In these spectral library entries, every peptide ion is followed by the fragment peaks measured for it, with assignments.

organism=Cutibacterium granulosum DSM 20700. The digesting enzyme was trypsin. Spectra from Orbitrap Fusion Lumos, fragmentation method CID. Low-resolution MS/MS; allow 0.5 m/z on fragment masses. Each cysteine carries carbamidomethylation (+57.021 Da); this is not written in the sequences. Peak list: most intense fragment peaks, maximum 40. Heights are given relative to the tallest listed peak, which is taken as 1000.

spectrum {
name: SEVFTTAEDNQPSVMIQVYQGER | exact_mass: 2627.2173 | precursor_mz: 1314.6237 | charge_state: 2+
652.3|273 "y5"
653.4|49 "y5 M+1"
751.4|172 "y6"
879.5|408 "y7"
880.5|74 "y7 M+1"
992.6|212 "y8"
1094.5|49 "b10"
1123.7|517 "y9"
1124.6|177 "y9 M+1"
1186.7|58
1204.7|119 "y10-H2O or b11-H2O"
1205.6|158 "b11-NH3"
1222.6|431 "b11 or y10"
1223.6|156
1270.9|196
1296.8|178
1297.6|50
1406.8|1000 "y12"
1407.8|533 "y12 M+1"
1470.9|54
1487.7|68 "b14-H2O"
1488.8|59
1505.8|79 "b14"
1534.8|123 "y13"
1535.9|63 "y13 M+1"
1636.8|56 "b15"
1649.0|95 "y14"
1649.9|72 "y14 M+1"
1732.0|47 "b16-H2O"
1750.0|90 "b16"
1750.9|57 "b16 M+1"
1764.0|120 "y15"
1765.0|61 "y15 M+1"
1788.9|70
1878.0|56 "b17"
1893.0|101 "y16"
1893.9|59 "y16 M+1"
1964.0|57 "y17"
1977.0|106 "b18"
1978.0|74 "b18 M+1"
}
ID confidence: 99%